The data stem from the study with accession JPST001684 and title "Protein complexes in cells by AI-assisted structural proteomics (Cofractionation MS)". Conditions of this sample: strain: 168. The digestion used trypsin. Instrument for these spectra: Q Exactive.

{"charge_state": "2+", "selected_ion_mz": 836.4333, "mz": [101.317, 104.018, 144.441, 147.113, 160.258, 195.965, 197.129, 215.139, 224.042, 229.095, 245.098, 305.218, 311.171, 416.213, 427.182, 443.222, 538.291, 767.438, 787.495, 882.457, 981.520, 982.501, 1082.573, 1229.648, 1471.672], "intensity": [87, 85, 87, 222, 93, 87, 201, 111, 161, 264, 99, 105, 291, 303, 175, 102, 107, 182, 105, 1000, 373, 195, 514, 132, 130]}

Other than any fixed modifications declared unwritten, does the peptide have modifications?
Yep: deamidation on N8.

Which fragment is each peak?
147.113 y1 | 197.129 b2-H2O | 215.139 b2 | 229.095 int(NN) | 311.171 b3-H2O | 443.222 b4 | 767.438 y7 | 882.457 y8 | 981.520 y9 | 1082.573 y10 | 1229.648 y11

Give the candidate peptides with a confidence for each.
LTNNFTVN(+0.98)GVTYSIK (prob. 98%)

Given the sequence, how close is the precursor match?
That is an error of +0.3 ppm, since the calculated m/z is 836.4331.

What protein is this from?
Flagellar hook-associated protein 2 (fliD, P39738), residues 240 to 254.

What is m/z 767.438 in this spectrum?
Ion y7 is the peak at m/z 767.438: the last 7 residues (GVTYSIK), charge 1+.

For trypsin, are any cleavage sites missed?
No missed cleavages.